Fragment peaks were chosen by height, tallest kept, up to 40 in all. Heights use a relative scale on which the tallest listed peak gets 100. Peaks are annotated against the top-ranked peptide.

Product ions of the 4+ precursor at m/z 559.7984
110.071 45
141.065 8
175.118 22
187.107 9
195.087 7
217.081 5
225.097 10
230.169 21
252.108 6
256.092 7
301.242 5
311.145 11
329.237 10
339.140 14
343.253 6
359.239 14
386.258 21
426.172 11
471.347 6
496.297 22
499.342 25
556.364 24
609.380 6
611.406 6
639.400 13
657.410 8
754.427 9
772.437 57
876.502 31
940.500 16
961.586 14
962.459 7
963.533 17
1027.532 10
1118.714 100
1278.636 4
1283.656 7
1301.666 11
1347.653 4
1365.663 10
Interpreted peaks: y1 +R (175.12) | y3 +AL (359.24) | y4 +H (496.30) | y5 +L (609.38) | y8 +PSM(+15.99) (940.50) | y9 +S (1027.53) | y12 +GGH (1278.64) | y13 +S (1365.66) | b1 +(+229.16)-V (329.24) | b2 +G (386.26) | b3 +L (499.34) | b4 +G (556.36) | b5 +T (657.41) | b6 +D (772.44) | y8-CH4SO (876.50) | y9-CH4SO (963.53) | y13-CH4SO (1301.67) | y13-H2O (1347.65) | b5-H2O (639.40) | b6-H2O (754.43) | a1 (301.24) | a3 (471.35) | int. VS (187.11) | int. GH (195.09) | int. TD (217.08) | int. HS (225.10) | int. GGH (252.11) | int. SGGH (339.14) | imm H (110.07) | intact tag (230.17)
Putative IDs:
#1 (+229.16)-VGLGTDVSGGHSPSM(+15.99)LHALR 0.99
Modified residues: a TMT 6/10/11-plex tag on the N-terminus and oxidation on M15
Chemical formula: C92[13C]4H159N28[15N]O30S
Calculated mass: 2235.1633 Da
Bonds covered: 14 of 19
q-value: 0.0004
Source protein: Guanine deaminase (NEMVEDRAFT_v1g244236, A7SC37)
Measured neutral mass: 2235.164 Da
Order not shown by the fragments: G9-H11, P13-M15, A18-L19

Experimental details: Taxon: Nematostella vectensis. Sample details: material: decellularized mesoglea (extracellular matrix). Digestion enzyme: trypsin. The peptides were measured on Q Exactive.